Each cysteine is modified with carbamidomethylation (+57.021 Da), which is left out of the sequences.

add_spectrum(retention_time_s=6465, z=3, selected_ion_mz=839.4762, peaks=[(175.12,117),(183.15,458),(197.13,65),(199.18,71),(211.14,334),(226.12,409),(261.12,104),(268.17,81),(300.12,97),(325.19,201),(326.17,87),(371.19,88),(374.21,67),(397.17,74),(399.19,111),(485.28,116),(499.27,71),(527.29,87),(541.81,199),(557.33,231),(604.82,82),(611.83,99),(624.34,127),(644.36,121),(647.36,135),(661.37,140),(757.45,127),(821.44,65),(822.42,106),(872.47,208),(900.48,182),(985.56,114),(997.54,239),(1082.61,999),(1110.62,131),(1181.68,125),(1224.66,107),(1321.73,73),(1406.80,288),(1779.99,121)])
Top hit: IPPSDVKPYIPQVPLDLSPEAIK
Certainty: 99%
Other contenders: none
Chemical formula: C118H190N26O34
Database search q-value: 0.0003
Source protein: Pyruvate carboxylase (A0A8R1WHX8)
Neutral mass: 2515.407 Da
Order not shown by the fragments: I1-P2, P3-K7, P8-Y9, P11-Q12, P19-K23
Peak assignments: 183.15 a2+, 197.13 internal VP, 211.14 b2+, 226.12 internal PQ, 261.12 internal PY, 300.12 internal PSD, 325.19 internal PQV, 326.17 internal PLD, 374.21 internal PYI, 397.17 internal PPSD, 399.19 internal PSDV, 499.27 b9++, 527.29 internal PSDVK, 541.81 y10++, 557.33 y5+, 624.34 internal PPSDVK, 644.36 y6+, 757.45 y7+, 872.47 y8+, 985.56 y9+, 997.54 b9+, 1082.61 y10+, 1110.62 b10+, 1181.68 y11+, 1406.80 y13+, 1779.99 y16+

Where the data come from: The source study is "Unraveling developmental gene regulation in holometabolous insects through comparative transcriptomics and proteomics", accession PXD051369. The material is from Bombyx mori. The peptides come from proteins digested with trypsin. Fragmentation: HCD; instrument: Orbitrap Exploris 480.